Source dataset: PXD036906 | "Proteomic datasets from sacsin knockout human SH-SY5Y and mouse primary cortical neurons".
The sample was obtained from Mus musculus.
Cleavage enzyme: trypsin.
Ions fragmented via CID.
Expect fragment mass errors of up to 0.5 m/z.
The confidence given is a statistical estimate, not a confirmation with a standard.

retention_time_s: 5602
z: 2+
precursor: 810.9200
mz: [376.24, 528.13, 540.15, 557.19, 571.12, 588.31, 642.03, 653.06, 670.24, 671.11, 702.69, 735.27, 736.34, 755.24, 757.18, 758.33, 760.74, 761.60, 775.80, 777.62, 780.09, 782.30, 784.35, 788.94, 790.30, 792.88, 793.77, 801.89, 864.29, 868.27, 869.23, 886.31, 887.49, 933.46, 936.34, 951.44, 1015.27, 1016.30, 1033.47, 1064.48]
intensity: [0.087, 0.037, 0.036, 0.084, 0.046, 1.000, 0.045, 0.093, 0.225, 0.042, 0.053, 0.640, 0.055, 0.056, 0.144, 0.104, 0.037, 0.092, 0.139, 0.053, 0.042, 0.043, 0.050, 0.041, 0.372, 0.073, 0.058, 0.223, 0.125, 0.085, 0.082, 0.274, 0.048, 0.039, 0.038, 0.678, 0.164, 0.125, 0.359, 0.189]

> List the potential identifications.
{"VNDDLISEFPDK(tmt)": 0.99}

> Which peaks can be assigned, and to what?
[(376.24, "y1"), (540.15, "b5-NH3"), (557.19, "b5"), (588.31, "y3"), (670.24, "b6"), (671.11, "b6 isotope"), (735.27, "y4"), (736.34, "y4 isotope"), (757.18, "b7"), (761.60, "y11++"), (801.89, "prec-H2O++"), (864.29, "y5"), (868.27, "b8-H2O"), (886.31, "b8"), (887.49, "b8 isotope"), (933.46, "y6-H2O"), (951.44, "y6"), (1033.47, "b9"), (1064.48, "y7")]

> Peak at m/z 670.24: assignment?
m/z 670.24 represents b6, namely the first 6 residues (VNDDLI), charge 1+.

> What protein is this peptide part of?
Disks large homolog 1 (Dlg1, Q811D0), residues 728 to 739.

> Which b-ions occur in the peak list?
b5, b6, b7, b8 and b9.